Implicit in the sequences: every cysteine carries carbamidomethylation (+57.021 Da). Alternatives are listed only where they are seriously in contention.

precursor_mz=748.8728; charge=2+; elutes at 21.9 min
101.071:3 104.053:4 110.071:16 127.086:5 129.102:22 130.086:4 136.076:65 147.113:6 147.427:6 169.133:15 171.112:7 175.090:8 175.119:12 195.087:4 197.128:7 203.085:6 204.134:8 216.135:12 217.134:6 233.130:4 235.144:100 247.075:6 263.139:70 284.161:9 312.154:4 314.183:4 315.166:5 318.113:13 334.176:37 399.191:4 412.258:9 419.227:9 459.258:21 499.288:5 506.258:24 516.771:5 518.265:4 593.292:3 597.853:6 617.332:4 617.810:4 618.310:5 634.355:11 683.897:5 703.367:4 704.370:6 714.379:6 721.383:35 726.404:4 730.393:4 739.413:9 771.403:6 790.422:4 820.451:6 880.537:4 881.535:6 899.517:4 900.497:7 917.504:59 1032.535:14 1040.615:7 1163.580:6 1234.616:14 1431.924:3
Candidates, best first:
- YVAMDPVSKSSQGK: 99%
PTMs: none | Formula: C64H105N17O22S | Theoretical neutral mass: 1495.7341 Da | Share of listed intensity explained: 83% | Measured neutral mass: 1495.731 Da | Order not fixed by the main ion series: Y1-V2, S11-Q12
Fragment matches:
mz,ion
147.113,y1
204.134,y2
419.227,y4
506.258,y5
634.355,y6
721.383,y7
820.451,y8
917.504,y9
459.258,y9++
1032.535,y10
516.771,y10++
1163.580,y11
1234.616,y12
617.810,y12++
263.139,b2
334.176,b3
129.102,y1-H2O
130.086,y1-NH3
314.183,y3-H2O
315.166,y3-NH3
617.332,y6-NH3
703.367,y7-H2O
704.370,y7-NH3
235.144,a2
169.133,int. PV-CO
171.112,int. VA
175.090,int. AM-CO
197.128,int. PV
203.085,int. AM
216.135,int. SK
247.075,int. MD
284.161,int. PVS
312.154,int. DPV
318.113,int. AMD
399.191,int. DPVS
412.258,int. PVSK
499.288,int. PVSKS
101.071,imm(Q)
104.053,imm(M)
136.076,imm(Y)
618.310,y12++ iso1

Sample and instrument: The sample: run type: standard. Which fragmentation method? HCD. The sample consists of synthetic peptides.